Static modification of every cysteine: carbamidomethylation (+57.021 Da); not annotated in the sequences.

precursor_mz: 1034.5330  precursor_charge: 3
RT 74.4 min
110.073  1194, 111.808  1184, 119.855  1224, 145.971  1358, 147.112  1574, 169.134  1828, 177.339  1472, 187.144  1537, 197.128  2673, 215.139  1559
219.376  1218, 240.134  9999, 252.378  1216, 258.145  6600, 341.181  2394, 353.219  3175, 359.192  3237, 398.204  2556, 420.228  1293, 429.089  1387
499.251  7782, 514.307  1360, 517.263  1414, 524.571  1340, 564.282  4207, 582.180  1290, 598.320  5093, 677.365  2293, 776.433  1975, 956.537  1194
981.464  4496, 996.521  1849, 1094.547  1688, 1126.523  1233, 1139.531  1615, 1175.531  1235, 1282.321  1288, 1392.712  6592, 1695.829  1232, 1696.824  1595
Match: (carb)-TLTGTVIDSGDGVTHVIPVAEGYVIGSCIK (0.90)
Elemental formula: C135H221N35O46S
Monoisotopic mass: 3100.5751 Da
Precursor mass error: +0.7 ppm
Explained intensity: 68%
From protein: Actin-related protein 3 (ACTR3, P61158)
Residues: 162-191
Neutral mass: 3100.577 Da
Residues the ladder does not order: T1-L2, G4-T5, V6-I17, P18-E21, G22-Y23, G26-S27, C28-I29
Ion assignments:
  240.134 b2-18
  499.251 b5-18
  258.145 b2
  1392.712 y13
  598.320 b6-18
  564.282 y5
  359.192 b3
  197.128 internal PV
  398.204 b4-18
  341.181 b3-18
  677.365 y6
  776.433 y7
  996.521 y9
  169.134 internal PV-28
  147.112 y1
  215.139 internal LT
  187.144 internal LT-28
  517.263 b5
  420.228 y3
  110.073 immonium H

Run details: Sampled organism(s): Homo sapiens. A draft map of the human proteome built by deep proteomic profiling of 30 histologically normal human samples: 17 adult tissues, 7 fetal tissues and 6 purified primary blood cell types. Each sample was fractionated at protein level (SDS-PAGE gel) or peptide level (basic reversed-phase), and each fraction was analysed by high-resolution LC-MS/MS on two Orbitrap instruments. Conditions of this sample: clinical group: histologically normal; time: adult; material: CD4+ T cells; extract: basic reversed-phase peptide fractionation; method: basic reversed-phase fractionation, LTQ Orbitrap Velos; fraction: 18. Protein digestion was performed with trypsin. The method of fragmentation was HCD.